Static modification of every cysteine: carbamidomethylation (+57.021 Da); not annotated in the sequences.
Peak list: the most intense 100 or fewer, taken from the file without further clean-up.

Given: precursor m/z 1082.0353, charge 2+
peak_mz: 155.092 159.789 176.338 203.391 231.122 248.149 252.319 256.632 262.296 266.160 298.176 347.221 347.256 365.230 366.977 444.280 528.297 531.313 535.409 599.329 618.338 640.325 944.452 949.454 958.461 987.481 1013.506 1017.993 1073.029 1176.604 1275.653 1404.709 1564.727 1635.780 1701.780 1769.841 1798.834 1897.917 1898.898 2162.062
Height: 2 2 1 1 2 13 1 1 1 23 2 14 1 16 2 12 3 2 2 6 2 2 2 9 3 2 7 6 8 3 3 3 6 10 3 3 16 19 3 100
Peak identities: nothing assigned
Peptide call: no confident match
Observed mass: 2162.056 Da

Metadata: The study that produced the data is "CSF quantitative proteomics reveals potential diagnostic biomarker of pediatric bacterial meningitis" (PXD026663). Sample origin: Homo sapiens. The sample: material: cerebrospinal fluid. Protein digestion was performed with trypsin. Instrument for these spectra: Q Exactive. Fragment m/z values are singly charged equivalents where a charge could be assigned, and as recorded otherwise.